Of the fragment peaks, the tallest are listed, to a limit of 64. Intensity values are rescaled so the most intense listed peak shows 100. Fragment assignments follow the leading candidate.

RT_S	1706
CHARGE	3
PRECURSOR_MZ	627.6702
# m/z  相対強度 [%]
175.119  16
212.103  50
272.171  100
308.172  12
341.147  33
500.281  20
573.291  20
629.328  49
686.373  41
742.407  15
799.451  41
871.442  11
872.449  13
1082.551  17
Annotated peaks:
| m/z | ion |
|---|---|
| 175.12 | y_1 |
| 272.17 | y_2 |
| 500.28 | y_4 |
| 629.33 | y_5 |
| 742.41 | y_6 |
| 871.44 | y_7 |
| 1082.55 | y_9 |
| 308.17 | b_2 |
| 573.29 | b_4 |
| 686.37 | b_5 |
| 799.45 | b_6 |
| 212.10 | internal PN |
| 341.15 | internal PNE |
Top candidate: [Carbamidomethyl]-LHHQLIPNEIEVEPR
Estimated confidence: 65%
Alternatives: LH[Carbamidomethyl]HQLIPNEIEVEPR, 10%
The fragments leave the site open.

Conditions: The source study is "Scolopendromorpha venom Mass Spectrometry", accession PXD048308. Whole venoms from individual scolopendromorph centipedes were digested with trypsin and analysed by LC-MS/MS to characterise venom protein composition. Each individual venom sample was injected in technical triplicate, with spiked E. coli protein standards for label-free quantification. Sample conditions: organism: Hemiscolopendra marginata; material: whole venom; extract: tryptic digest with spiked E. coli protein standards. Protein digestion was performed with trypsin. The measurements were made on Q Exactive HF.